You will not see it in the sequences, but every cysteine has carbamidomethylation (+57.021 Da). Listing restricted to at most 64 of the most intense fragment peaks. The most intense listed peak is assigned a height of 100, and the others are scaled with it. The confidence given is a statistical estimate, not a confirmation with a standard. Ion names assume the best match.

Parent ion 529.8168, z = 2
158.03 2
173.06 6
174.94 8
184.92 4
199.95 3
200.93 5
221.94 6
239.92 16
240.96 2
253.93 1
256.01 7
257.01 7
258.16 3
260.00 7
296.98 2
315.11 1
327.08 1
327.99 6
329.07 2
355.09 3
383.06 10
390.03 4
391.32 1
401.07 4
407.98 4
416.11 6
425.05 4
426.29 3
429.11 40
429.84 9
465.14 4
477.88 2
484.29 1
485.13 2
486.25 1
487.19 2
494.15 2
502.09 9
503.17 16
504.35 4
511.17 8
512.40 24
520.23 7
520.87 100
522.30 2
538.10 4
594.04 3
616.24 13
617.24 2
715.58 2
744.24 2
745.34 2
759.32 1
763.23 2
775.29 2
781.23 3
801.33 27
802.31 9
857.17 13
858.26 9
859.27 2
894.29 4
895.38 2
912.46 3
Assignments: y2 +IK at 260.00 | y4 +GV at 416.11 | y5 +S at 503.17 | y6 +L at 616.24 | y7 +Q at 744.24 | y8 +G at 801.33 | y8 2+ at 401.07 | y9 2+ +K at 465.14 | b2-H2O at 239.92 | b4-H2O at 425.05 | b5-H2O at 538.10 | b8-H2O at 781.23 | b9-H2O at 894.29 | p-H2O 2+ at 520.87 | y5 M+1 at 504.35 | y6 M+1 at 617.24 | y8 M+1 at 802.31
Best hit: EKGQLSGVIK (0.99)
Modified residues: none | Elemental formula: C46H83N13O15 | Monoisotopic mass: 1057.6132 Da | Precursor error: +5.6 ppm | Explained intensity: 49% | Bonds covered: 7 of 9 | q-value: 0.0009 | Protein: Periplasmic chaperone PpiD (ppiD, P0ADY1) | Location: 334-343 | Stretches of unproven order: G7-V8, I9-K10

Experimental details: Biological source: Escherichia coli. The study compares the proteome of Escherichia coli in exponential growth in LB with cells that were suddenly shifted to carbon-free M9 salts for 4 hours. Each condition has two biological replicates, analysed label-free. Conditions of this sample: material: cells. The proteins underwent trypsin digestion. For these measurements the instrument was LTQ Orbitrap Elite and fragmentation was done by CID. Fragment tolerance: 0.5 m/z.